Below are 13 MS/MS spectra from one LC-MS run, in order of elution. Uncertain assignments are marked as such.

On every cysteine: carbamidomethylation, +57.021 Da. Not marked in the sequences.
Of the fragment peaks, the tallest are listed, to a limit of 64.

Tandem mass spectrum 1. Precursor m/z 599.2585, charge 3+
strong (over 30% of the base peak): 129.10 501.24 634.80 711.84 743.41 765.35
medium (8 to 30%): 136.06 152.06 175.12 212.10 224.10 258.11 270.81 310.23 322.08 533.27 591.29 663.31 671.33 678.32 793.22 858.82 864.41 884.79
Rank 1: SSTPGS(ph)PTHVSSGSNASR
ID confidence: very likely
Fragment matches: 175.12 [y1], 258.11 [b3-H2O], 322.08 [internal PGS(ph)], 501.24 [y10^2], 591.29 [y6], 634.80 [y13-H3PO4^2], 663.31 [y14-H3PO4^2], 678.32 [y7], 711.84 [y15-H3PO4^2], 765.35 [y8], 864.41 [y9]

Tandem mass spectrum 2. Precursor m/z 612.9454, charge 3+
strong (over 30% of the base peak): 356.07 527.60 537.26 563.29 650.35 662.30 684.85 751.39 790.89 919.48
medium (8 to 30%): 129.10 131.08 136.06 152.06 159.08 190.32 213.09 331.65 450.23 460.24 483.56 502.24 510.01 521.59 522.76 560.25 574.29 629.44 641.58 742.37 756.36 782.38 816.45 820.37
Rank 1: ASPDSRHS(ph)PATISSSTR
ID confidence: likely
Next best: ASPDS(ph)RHSPATISSSTR [long shot]
The doubt is over which residue is modified.
Fragment matches under the best match: 131.08 [a2], 159.08 [b2], 213.09 [internal PD], 450.23 [y4], 460.24 [y9^2], 537.26 [y5], 560.25 [y15^3], 563.29 [y11-H3PO4^2], 650.35 [y6], 684.85 [y13-H3PO4^2], 742.37 [y14-H3PO4^2], 751.39 [y7], 790.89 [y15-H3PO4^2], 820.37 [b8-H3PO4], 919.48 [y9]

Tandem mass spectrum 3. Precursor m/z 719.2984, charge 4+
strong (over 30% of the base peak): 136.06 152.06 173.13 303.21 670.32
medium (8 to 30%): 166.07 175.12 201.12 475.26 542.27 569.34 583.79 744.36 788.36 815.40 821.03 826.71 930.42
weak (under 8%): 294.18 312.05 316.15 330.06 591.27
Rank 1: SLDGAEFS(ph)RPAS(ph)VSENHDAGPDGDKR
ID confidence: long shot
Next best: SLDGAEFS(ph)RPASVS(ph)ENHDAGPDGDKR [long shot]; SLDGAEFSRPAS(ph)VS(ph)ENHDAGPDGDKR [long shot]
The doubt is over which residue is modified.
Fragment matches under the best match: 173.13 [a2], 175.12 [y1], 201.12 [b2], 303.21 [y2], 316.15 [b3], 475.26 [y4], 591.27 [y11^2], 744.36 [y7], 815.40 [y8], 930.42 [y9]

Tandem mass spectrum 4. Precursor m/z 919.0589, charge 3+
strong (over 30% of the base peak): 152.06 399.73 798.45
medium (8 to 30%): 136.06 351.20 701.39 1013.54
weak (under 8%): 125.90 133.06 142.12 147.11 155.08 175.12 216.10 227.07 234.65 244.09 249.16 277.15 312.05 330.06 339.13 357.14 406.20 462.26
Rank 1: DQPDGSSLS(ph)PAQS(ph)PSQSQPPAASSLR
ID confidence: long shot
Next best: DQPDGSS(ph)LSPAQS(ph)PSQSQPPAASSLR [long shot]; DQPDGS(ph)SLSPAQS(ph)PSQSQPPAASSLR [long shot]; DQPDGSSLS(ph)PAQSPS(ph)QSQPPAASSLR [long shot]
The doubt is over which residue is modified.
Fragment matches under the best match: 175.12 [y1], 216.10 [a2], 227.07 [b2-NH3], 244.09 [b2], 351.20 [y7^2], 357.14 [internal PDGS], 399.73 [y8^2], 462.26 [y4], 701.39 [y7], 798.45 [y8], 1013.54 [y10]

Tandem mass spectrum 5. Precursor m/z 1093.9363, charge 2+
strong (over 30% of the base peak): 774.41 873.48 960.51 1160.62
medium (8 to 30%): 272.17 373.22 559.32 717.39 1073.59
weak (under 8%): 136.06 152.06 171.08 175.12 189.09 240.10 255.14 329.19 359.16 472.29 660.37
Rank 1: TSS(ph)TCS(ph)NESLSVGGTSVTPR
ID confidence: toss-up
Next best: TSST(ph)CS(ph)NESLSVGGTSVTPR [long shot]; TS(ph)STCS(ph)NESLSVGGTSVTPR [long shot]
The doubt is over which residue is modified.
Fragment matches under the best match: 171.08 [b2-H2O], 175.12 [y1], 189.09 [b2], 255.14 [y2-NH3], 272.17 [y2], 359.16 [b4-H3PO4], 373.22 [y3], 472.29 [y4], 559.32 [y5], 660.37 [y6], 717.39 [y7], 774.41 [y8], 873.48 [y9], 960.51 [y10], 1073.59 [y11], 1160.62 [y12]

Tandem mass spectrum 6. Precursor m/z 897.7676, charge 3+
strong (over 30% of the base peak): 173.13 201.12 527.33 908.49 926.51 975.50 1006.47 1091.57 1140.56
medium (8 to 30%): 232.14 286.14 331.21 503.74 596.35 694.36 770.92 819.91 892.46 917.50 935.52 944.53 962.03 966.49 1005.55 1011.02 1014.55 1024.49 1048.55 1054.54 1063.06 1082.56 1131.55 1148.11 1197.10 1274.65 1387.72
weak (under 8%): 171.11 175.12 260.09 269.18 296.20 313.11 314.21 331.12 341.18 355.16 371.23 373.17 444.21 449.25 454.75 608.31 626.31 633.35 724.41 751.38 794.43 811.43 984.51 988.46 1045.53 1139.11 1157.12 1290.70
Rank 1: SLLGDSAPTLHLNKGT(ph)PSQS(ph)PVVGR
ID confidence: near certain
Fragment matches: 171.11 [internal LG], 173.13 [a2], 175.12 [y1], 201.12 [b2], 232.14 [y2], 260.09 [internal GDS], 286.14 [internal LGD], 296.20 [b3-H2O], 314.21 [b3], 331.12 [internal GDSA], 331.21 [y3], 371.23 [b4], 373.17 [internal LGDS], 449.25 [internal PTLH], 454.75 [y9-H3PO4^2], 503.74 [y9^2], 527.33 [y5], 596.35 [y6-H3PO4], 626.31 [b7-H2O], 751.38 [y14-H3PO4^2], 794.43 [b16-H3PO4^2], 811.43 [y8-H3PO4], 819.91 [y15-H3PO4^2], 908.49 [y9-H3PO4], 975.50 [y18-H3PO4^2], 988.46 [y9-H2O], 1006.47 [y9], 1011.02 [y19-H3PO4^2], 1024.49 [y18^2], 1054.54 [y20-H3PO4^2], 1140.56 [y22-H3PO4^2], 1197.10 [y23-H3PO4^2]

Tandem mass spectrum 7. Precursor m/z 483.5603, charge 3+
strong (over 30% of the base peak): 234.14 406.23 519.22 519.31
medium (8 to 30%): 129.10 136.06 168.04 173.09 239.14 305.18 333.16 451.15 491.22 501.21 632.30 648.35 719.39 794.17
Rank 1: TGS(ph)YGALAEITASK
ID confidence: toss-up
Next best: T(ph)GSYGALAEITASK [toss-up]
The doubt is over which residue is modified.
Fragment matches under the best match: 129.10 [y1-H2O], 173.09 [internal TA], 234.14 [y2], 305.18 [y3], 406.23 [y4], 519.22 [b6-H3PO4], 519.31 [y5], 632.30 [b7-H3PO4], 648.35 [y6], 719.39 [y7]

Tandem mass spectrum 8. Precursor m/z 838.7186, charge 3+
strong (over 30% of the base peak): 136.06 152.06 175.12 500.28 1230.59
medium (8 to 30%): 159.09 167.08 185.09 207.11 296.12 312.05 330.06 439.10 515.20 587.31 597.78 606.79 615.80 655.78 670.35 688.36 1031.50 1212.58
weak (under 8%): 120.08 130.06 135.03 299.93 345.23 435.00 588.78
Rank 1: SFNSDS(ph)PSIIGVPSETQTSPVER
ID confidence: long shot
Next best: S(ph)FNSDSPSIIGVPSETQTSPVER [long shot]; SFNS(ph)DSPSIIGVPSETQTSPVER [long shot]; SFNSDSPS(ph)IIGVPSETQTSPVER [long shot]
The doubt is over which residue is modified.
Fragment matches under the best match: 120.08 [immonium F], 167.08 [internal PS-H2O], 175.12 [y1], 185.09 [internal PS], 207.11 [a2], 500.28 [y4], 587.31 [y5], 606.79 [y11-H2O^2], 615.80 [y11^2], 670.35 [y6-H2O], 688.36 [y6], 1212.58 [y11-H2O], 1230.59 [y11]

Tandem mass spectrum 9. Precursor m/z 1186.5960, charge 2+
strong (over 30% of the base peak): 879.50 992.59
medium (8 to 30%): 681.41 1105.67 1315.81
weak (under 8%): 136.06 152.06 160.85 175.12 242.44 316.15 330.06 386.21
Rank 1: ASLDSAGGSGSS(ph)PILLPTPVVGGPR
ID confidence: toss-up
Next best: ASLDSAGGS(ph)GSSPILLPTPVVGGPR [long shot]; ASLDS(ph)AGGSGSSPILLPTPVVGGPR [long shot]; AS(ph)LDSAGGSGSSPILLPTPVVGGPR [long shot]
The doubt is over which residue is modified.
Fragment matches under the best match: 175.12 [y1], 316.15 [internal SLD], 386.21 [y4], 681.41 [y7], 879.50 [y9], 992.59 [y10], 1105.67 [y11], 1315.81 [y13]

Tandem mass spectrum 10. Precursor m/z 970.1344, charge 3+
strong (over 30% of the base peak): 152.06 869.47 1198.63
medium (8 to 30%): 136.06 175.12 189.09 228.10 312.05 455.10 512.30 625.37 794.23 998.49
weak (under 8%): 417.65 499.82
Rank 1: STGSPASLASNLEISQS(ph)PTMPFLSLHR
ID confidence: long shot
Next best: STGS(ph)PASLASNLEISQSPTMPFLSLHR [long shot]; STGSPASLASNLEIS(ph)QSPTMPFLSLHR [long shot]; STGSPASLAS(ph)NLEISQSPTMPFLSLHR [long shot]
The doubt is over which residue is modified.
Fragment matches under the best match: 175.12 [y1], 189.09 [b2], 228.10 [b3-H2O], 512.30 [y4], 625.37 [y5], 1198.63 [y10]

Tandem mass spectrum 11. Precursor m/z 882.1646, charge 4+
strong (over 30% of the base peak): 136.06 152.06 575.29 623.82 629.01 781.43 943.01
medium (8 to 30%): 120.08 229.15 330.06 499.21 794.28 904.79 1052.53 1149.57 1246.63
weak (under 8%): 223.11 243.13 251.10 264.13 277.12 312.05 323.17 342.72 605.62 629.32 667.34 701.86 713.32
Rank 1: SYIEGYVPSQADVAVFEAVS(ph)SPPPADLCHALR
ID confidence: long shot
Next best: SYIEGYVPS(ph)QADVAVFEAVSSPPPADLCHALR [long shot]; SYIEGYVPSQADVAVFEAVSS(ph)PPPADLCHALR [long shot]; SYIEGY(ph)VPSQADVAVFEAVSSPPPADLCHALR [long shot]
The doubt is over which residue is modified.
Fragment matches under the best match: 120.08 [immonium F], 223.11 [a2], 251.10 [b2], 575.29 [y10^2], 623.82 [y11^2], 667.34 [y12^2], 701.86 [y13-H3PO4^2], 713.32 [b6], 1052.53 [y9], 1149.57 [y10], 1246.63 [y11]

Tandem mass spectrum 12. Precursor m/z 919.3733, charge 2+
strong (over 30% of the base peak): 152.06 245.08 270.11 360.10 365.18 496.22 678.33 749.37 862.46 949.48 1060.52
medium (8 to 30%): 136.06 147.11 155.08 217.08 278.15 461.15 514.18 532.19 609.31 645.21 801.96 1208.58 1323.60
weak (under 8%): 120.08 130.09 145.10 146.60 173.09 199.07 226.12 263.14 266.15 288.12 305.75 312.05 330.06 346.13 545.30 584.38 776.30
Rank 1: ATDEDMQSLAS(ph)LMSMK
ID confidence: near certain
Fragment matches: 130.09 [y1-NH3], 145.10 [a2], 147.11 [y1], 155.08 [b2-H2O], 173.09 [b2], 199.07 [internal TD-H2O], 217.08 [internal TD], 245.08 [internal DE], 270.11 [b3-H2O], 278.15 [y2], 288.12 [b3], 346.13 [internal TDE], 360.10 [internal DED], 365.18 [y3], 496.22 [y4], 514.18 [b5-H2O], 532.19 [b5], 609.31 [y5], 645.21 [b6-H2O], 678.33 [y6-H3PO4], 749.37 [y7-H3PO4], 776.30 [y6], 862.46 [y8-H3PO4], 949.48 [y9-H3PO4], 1208.58 [y11-H3PO4], 1323.60 [y12-H3PO4]

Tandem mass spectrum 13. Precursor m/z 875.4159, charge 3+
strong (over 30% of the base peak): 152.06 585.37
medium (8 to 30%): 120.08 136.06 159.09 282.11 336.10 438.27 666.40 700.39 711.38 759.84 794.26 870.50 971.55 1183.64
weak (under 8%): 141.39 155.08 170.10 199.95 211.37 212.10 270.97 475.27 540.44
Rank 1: FLQTEDSWVPAS(ph)PDTGLDPLTVR
ID confidence: toss-up
Next best: FLQTEDS(ph)WVPASPDTGLDPLTVR [long shot]
The doubt is over which residue is modified.
Fragment matches under the best match: 120.08 [immonium F], 159.09 [immonium W], 336.10 [internal PAS(ph)], 585.37 [y5], 700.39 [y6], 870.50 [y8], 971.55 [y9], 1183.64 [y11]

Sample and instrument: Source species: Homo sapiens. The peptides result from digestion with trypsin. MS used: Q Exactive Plus.